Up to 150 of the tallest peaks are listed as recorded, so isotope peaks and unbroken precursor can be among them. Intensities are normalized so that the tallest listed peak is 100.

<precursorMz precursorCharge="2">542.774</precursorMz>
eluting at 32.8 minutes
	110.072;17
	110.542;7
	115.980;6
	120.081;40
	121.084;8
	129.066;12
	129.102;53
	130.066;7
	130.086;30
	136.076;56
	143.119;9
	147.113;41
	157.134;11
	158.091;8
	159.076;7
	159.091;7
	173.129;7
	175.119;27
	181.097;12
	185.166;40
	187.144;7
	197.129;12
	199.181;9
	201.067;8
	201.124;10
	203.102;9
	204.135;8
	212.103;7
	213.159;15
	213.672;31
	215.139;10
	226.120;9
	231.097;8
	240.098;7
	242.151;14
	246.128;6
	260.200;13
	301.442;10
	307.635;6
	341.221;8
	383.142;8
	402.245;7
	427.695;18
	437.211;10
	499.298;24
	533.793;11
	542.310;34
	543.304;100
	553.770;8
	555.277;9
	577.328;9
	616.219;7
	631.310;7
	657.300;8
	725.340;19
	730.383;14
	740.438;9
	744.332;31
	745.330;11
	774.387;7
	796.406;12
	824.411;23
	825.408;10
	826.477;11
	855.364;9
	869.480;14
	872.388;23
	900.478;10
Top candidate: VLQSGYFDR - 98%
Mods: none | Elemental formula: C49H73N13O15 | Monoisotopic mass: 1083.5349 Da | Share of listed intensity explained: 30% | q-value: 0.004 | Species: Danio rerio | Order not fixed by the main ion series: V1-L2, G5-Y6, F7-D8
Fragment ions:
120.081 immonium F
121.084 immonium F isotope
136.076 immonium Y
158.091 y1-NH3
175.119 y1
185.166 a2
213.159 b2
341.221 b3
427.695 y7-H2O^2+
437.211 y3
631.310 b6-NH3
657.300 y5
744.332 y6
745.330 y6 isotope
855.364 y7-NH3
872.388 y7

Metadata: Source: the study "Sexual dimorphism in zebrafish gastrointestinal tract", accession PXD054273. Origin (species): Danio rerio. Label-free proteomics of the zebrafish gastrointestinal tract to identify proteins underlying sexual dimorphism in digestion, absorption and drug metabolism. Experimental condition: material: gastrointestinal tract. The proteins were cleaved with trypsin. Measured on Q Exactive HF (HCD).